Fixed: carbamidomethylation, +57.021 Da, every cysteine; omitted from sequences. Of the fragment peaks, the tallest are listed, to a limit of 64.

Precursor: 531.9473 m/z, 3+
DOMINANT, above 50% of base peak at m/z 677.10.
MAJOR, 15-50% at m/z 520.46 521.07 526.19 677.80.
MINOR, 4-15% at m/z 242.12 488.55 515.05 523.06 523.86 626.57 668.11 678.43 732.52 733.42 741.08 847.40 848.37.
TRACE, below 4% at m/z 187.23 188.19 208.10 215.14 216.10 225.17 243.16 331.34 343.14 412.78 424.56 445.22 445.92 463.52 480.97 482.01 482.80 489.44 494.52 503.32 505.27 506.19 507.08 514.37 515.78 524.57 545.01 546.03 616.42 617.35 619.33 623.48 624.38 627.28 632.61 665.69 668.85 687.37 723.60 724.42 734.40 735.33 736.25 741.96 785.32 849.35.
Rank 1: LQTYYTHAIGDIAK
Confidence in the match: 0.99
Could also be: none in contention
Modifications: none; Formula: C73H112N18O22; Calculated mass: 1592.8199 Da; Precursor error: +0.1 ppm; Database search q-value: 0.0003; Protein: Stress-response A/B barrel domain-containing protein (KP509_17G078000, A0A8T2SXL4); Organism: Ceratopteris richardii
Fragment annotation:
ion	m/z
y12²⁺	677.10
parent-H2O³⁺	526.19
y11²⁺	626.57
y12-H2O²⁺	668.11
b2	242.12
y13²⁺	741.08
b2-NH3	225.17
y10²⁺	545.01
y3	331.34
b13²⁺	724.42

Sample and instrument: The sample was taken from Ceratopteris richardii. The sample: run type: fraction series; material: frond extract; extract: native extract, size exclusion chromatography. The protease here was trypsin. Measured on Orbitrap Fusion. Fragments were measured at unit resolution, so match them within 0.5 m/z.